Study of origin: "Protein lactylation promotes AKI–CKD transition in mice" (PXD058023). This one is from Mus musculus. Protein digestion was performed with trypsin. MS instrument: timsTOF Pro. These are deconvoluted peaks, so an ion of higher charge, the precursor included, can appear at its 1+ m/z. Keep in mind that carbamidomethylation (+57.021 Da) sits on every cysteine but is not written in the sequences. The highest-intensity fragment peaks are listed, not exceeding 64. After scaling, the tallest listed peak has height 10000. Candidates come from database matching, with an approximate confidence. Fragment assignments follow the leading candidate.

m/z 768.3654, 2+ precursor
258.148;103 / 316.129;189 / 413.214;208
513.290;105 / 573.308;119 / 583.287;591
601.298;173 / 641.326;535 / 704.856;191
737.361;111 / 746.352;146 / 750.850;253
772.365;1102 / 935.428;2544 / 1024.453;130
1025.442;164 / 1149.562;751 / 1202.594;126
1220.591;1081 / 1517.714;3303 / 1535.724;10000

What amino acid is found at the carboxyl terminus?
Lysine [K].

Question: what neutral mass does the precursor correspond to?
Applying (m/z − 1.00728) × 2 yields 1534.716 Da.

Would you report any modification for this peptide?
The answer is yes: hydroxyisobutyrylation on K4.

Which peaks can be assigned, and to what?
413.214 [y3 +HEK]; 641.326 [y5 +EV]; 772.365 [y6 +M]; 935.428 [y7 +Y]; 1149.562 [y8 +K[+86.0368]]; 1220.591 [y9 +A]; 316.129 [b2 +EW]; 601.298 [b4 +AK[+86.0368]]; 1024.453 [b7 +YME]; 1202.594 [y9-H2O]; 583.287 [b4-H2O]; 746.352 [b5-H2O]; 1535.724 [precursor]

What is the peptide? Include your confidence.
EWAK[+86.0368]YMEVHEK
ID confidence: 0.90
Close rivals: none

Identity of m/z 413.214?
m/z 413.214, ion y3, the last 3 residues (HEK), charge 1+.

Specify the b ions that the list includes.
b2, b4 and b7.